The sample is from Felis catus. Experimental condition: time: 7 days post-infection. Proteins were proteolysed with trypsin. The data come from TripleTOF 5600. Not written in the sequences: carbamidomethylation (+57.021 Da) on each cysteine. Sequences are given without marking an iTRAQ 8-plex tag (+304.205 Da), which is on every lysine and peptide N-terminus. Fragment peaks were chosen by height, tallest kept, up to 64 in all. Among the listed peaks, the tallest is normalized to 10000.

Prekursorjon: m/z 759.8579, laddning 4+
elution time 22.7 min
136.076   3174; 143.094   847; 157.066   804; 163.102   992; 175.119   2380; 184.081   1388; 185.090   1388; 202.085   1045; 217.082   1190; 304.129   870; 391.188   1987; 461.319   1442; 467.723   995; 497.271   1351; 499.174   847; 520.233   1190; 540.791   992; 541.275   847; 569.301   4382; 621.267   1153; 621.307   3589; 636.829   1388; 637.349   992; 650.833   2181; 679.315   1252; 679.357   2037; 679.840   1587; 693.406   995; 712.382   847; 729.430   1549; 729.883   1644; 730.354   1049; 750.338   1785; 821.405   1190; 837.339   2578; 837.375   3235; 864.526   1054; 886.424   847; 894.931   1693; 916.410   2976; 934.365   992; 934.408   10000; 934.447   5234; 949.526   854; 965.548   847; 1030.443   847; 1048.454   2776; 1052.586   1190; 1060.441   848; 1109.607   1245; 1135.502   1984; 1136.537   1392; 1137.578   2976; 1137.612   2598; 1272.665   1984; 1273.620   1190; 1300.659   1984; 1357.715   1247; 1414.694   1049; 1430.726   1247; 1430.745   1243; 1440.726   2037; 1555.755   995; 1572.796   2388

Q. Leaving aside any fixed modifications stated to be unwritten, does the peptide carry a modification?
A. None to report.

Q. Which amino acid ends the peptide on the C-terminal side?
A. The residue is arginine (R).

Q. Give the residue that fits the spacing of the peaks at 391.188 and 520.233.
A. They sit 129.045 apart, and that matches glutamate (E) (residue mass 129.043).

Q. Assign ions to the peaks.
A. y1+ +R at 175.119; y3+ +SE at 391.188; y4+ +E at 520.233; y6+ +ET at 750.338; y8+ +PS at 934.408; y9+ +N at 1048.454; y10+ +S at 1135.502; b1+ +R at 461.319; b4+ +GPN at 729.430; b6++ +YT at 497.271; b7++ +S at 540.791; b8+ +G at 1137.612; b8++ at 569.301; b9+ +Y at 1300.659; b9++ at 650.833; b10++ +G at 679.357; b12+ +TN at 1572.796; b14++ +SE at 894.931; y8-H2O+ at 916.410; y9-H2O+ at 1030.443; b11-H2O+ at 1440.726; b12-NH3+ at 1555.755; b13-H2O++ at 821.405; b14-NH3++ at 886.424; a8+ at 1109.607; a9+ at 1272.665; internal PS at 185.090; internal SE at 217.082; imm(Y) at 136.076

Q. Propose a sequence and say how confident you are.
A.
- RGPNYTSGYGTNSELSNPSETESER | very high